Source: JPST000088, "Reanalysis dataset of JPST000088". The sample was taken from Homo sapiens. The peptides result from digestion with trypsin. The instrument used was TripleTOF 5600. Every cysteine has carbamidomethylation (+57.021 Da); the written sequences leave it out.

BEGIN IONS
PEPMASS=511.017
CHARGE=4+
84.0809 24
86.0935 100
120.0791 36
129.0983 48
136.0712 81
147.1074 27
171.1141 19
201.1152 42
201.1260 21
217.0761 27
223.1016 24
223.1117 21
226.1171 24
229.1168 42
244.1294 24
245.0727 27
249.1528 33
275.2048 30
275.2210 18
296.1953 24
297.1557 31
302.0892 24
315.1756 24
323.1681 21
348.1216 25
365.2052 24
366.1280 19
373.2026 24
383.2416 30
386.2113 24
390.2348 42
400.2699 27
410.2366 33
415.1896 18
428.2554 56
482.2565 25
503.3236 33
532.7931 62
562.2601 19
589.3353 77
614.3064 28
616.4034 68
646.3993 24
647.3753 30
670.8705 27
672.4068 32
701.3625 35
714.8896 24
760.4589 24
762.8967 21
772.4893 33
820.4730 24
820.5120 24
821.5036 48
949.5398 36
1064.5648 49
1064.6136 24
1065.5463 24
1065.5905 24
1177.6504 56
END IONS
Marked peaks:
| m/z | ion |
|---|---|
| 84.0809 | imm. K-17 |
| 86.0935 | imm. L/I |
| 120.0791 | imm. F |
| 171.1141 | b2 |
| 201.1260 | internal-SL |
| 244.1294 | internal-DK |
| 275.2048 | y2 |
| 297.1557 | b4-18 |
| 373.2026 | y3-17 |
| 390.2348 | y3 |
| 410.2366 | b5-18 |
| 428.2554 | b5 |
| 503.3236 | y4 |
| 532.7931 | y9^2 |
| 589.3353 | y10^2 |
| 614.3064 | b7 |
| 616.4034 | y5 |
| 670.8705 | y11^2 |
| 762.8967 | y13-18^2 |
| 949.5398 | y8 |
| 1064.5648 | y9 |
| 1177.6504 | y10 |
Leading candidate: LGGSLADSYLDEGFLLDKK - 99%
Molecular formula: C92H145N21O31; Calculated mass: 2040.0415 Da; Intensity explained: 45%; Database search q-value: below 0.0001; Organism: Homo sapiens; Measured neutral mass: 2040.039 Da; Order taken from the database: L1-G2, G3-L5, A6-D7, E12-F14